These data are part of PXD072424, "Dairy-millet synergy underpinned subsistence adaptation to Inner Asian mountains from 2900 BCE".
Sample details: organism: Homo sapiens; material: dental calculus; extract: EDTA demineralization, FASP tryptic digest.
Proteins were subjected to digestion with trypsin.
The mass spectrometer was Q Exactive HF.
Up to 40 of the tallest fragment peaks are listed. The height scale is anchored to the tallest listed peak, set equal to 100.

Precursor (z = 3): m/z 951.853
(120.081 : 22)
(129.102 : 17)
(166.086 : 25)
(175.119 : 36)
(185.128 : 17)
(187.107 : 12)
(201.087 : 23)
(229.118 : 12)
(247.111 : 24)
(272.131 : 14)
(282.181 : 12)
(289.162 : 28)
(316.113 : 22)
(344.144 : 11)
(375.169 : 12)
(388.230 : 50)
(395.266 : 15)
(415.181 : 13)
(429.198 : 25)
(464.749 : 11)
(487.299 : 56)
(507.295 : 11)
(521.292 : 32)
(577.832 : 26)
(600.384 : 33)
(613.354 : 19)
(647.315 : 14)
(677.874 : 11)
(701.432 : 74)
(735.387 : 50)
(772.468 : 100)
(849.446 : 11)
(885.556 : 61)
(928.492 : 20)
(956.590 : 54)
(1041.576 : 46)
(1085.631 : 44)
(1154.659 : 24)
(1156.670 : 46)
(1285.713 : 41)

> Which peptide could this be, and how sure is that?
1) VM(+15.99)QSGKPLAIIAEDVEAEALATLVVNR (confident, 99%)

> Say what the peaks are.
[(772.468, "y_7"), (701.432, "y_6"), (885.556, "y_8"), (487.299, "y_4"), (956.590, "y_9"), (388.230, "y_3"), (735.387, "b_14^2"), (1041.576, "b_10"), (1156.670, "y_11"), (1085.631, "y_10"), (1285.713, "y_12"), (175.119, "y_1"), (600.384, "y_5"), (521.292, "b_10^2"), (289.162, "y_2"), (577.832, "b_11^2"), (429.198, "internal IAED"), (1154.659, "b_11"), (247.111, "b_2"), (201.087, "internal AE"), (316.113, "internal AED"), (928.492, "b_9"), (613.354, "b_12^2"), (185.128, "internal LA"), (395.266, "internal PLAI"), (647.315, "b_6"), (415.181, "internal AEDV"), (375.169, "b_3"), (229.118, "internal VE"), (282.181, "internal PLA"), (344.144, "internal EDV"), (464.749, "b_9^2"), (677.874, "b_13^2"), (849.446, "b_16^2")]

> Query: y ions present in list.
y1, y2, y3, y4, y5, y6, y7, y8, y9, y10, y11 and y12.

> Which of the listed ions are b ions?
b2, b3, b6, b9, b10, b11, b12, b13, b14 and b16.